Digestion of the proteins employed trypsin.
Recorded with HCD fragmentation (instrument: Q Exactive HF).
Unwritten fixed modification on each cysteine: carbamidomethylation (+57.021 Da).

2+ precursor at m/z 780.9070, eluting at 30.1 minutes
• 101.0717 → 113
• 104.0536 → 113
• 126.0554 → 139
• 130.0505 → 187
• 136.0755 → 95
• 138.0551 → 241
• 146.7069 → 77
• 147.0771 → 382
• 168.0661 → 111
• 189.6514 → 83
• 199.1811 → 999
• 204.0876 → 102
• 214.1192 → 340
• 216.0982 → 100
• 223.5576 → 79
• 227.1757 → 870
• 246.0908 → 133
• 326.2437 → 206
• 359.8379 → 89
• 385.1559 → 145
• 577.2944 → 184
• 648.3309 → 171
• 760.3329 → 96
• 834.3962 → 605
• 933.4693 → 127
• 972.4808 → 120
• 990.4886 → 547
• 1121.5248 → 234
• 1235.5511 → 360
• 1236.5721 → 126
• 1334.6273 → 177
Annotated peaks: 577.2944 is y5; 648.3309 is y6; 834.3962 is y8; 933.4693 is y9; 990.4886 is y10; 1121.5248 is y11; 1334.6273 is y13; 227.1757 is b2; 326.2437 is b3; 972.4808 is y10-H2O; 199.1811 is a2; 214.1192 is internal-VN; 246.0908 is internal-NM; 101.0717 is imm(Q); 104.0536 is imm(M)
Proposed sequence: IIVNMGVGEATQNSK [0.99]
Mods: none
Formula: C65H113N19O23S
Calculated monoisotopic mass: 1559.7977 Da
Mass error: +1.1 ppm
Backbone bonds with an ion: 8 of 14
Order not shown by the fragments: G8-E9, T11-K15